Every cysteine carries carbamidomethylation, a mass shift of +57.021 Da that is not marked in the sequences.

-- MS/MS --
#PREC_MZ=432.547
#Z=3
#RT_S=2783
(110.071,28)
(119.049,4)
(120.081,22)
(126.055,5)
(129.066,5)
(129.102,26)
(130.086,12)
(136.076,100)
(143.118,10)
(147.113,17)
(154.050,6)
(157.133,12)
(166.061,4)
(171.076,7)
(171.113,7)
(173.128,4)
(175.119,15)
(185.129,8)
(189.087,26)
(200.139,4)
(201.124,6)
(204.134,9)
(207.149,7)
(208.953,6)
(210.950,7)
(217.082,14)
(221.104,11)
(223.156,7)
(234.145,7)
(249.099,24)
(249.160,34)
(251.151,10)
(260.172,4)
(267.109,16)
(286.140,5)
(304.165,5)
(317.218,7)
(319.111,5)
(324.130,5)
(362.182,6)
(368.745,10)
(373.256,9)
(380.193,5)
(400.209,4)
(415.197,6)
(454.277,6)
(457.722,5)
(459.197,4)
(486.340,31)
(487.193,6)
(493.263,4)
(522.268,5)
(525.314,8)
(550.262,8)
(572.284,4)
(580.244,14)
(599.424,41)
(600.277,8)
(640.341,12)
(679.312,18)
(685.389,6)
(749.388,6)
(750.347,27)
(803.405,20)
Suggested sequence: YISEYDAHLGK (99%)
Molecular formula: C59H86N14O19
Theoretical neutral mass: 1294.6194 Da
Matched intensity: 38%
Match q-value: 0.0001
Neutral mass: 1294.619 Da
Stretches of unproven order: Y1-E4
Matched peaks:
110.071,immonium H
129.102,y1-18
130.086,y1-17
136.076,immonium Y
147.113,y1
204.134,y2
249.160,a2
317.218,y3
324.130,DAH internal
454.277,y4
457.722,y8-18^2
487.193,YDAH internal
525.314,y5
640.341,y6
803.405,y7

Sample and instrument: The peptides result from digestion with trypsin. Run on Orbitrap Exploris 480, fragmented with HCD.